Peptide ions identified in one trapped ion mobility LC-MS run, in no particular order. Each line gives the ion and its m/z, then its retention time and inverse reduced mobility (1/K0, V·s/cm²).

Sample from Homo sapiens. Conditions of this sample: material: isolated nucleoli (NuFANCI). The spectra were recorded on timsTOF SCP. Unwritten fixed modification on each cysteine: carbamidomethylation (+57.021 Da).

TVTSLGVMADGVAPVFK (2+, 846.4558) RT 48.1 min; 1/K0 = 1.115
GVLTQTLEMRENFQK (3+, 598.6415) RT 36.3 min; 1/K0 = 0.842
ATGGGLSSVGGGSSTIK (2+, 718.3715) RT 20.9 min; 1/K0 = 0.984
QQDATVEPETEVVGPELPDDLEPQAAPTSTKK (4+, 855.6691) RT 40.3 min; 1/K0 = 1.075
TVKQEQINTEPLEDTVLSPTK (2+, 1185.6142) RT 36.7 min; 1/K0 = 1.306
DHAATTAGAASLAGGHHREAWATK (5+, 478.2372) RT 17.6 min; 1/K0 = 0.788
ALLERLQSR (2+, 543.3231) RT 22.8 min; 1/K0 = 0.889
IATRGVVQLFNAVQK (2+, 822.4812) RT 39.9 min; 1/K0 = 1.110
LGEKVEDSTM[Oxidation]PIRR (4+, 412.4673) RT 15.8 min; 1/K0 = 0.765
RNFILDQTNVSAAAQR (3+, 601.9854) RT 30.7 min; 1/K0 = 0.869
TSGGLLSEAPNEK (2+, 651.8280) RT 23.8 min; 1/K0 = 0.932